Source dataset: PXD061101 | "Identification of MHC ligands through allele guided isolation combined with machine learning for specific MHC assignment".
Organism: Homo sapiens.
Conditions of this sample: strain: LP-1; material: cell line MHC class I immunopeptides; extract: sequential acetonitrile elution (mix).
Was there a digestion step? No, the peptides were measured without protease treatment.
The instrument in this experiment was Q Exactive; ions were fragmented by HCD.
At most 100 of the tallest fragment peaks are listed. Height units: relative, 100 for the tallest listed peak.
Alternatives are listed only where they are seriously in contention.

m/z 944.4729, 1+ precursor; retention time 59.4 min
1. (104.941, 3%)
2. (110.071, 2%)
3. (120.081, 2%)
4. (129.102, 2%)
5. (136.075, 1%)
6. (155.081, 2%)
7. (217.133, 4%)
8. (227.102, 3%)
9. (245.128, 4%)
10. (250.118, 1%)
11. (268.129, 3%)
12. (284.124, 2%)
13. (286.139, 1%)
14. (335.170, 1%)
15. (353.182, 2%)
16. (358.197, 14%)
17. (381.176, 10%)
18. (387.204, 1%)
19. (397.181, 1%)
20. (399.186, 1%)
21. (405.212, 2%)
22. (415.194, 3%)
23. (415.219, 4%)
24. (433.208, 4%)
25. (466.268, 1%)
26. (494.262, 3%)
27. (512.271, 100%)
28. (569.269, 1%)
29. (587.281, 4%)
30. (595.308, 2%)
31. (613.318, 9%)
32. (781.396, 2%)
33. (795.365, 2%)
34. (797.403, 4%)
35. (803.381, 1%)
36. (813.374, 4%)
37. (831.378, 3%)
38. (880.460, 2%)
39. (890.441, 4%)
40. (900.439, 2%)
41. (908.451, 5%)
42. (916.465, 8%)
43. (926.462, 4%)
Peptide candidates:
1. FPSTPGPEL - secure
PTMs: none | Molecular formula: C44H65N9O14 | Error: +0.6 ppm | Share of listed intensity explained: 82% | Backbone bonds with an ion: 7 of 8 | Protein's organism: Homo sapiens | Residues the ladder does not order: P7-E8
Annotated peaks: 120.081 (immonium F), 155.081 (int(PG)), 217.133 (a2), 227.102 (int(PE)), 245.128 (b2), 268.129 (int(PST-H2O)), 284.124 (int(GPE)), 286.139 (int(PST)), 353.182 (int(TPGP)), 358.197 (y3), 381.176 (int(PGPE)), 405.212 (a4), 415.194 (b4-H2O), 415.219 (y4), 433.208 (b4), 494.262 (y5-H2O), 512.271 (y5), 569.269 (b6-H2O), 587.281 (b6), 595.308 (y6-H2O), 613.318 (y6), 795.365 (b8-H2O), 797.403 (y8), 813.374 (b8), 926.462 (p-H2O)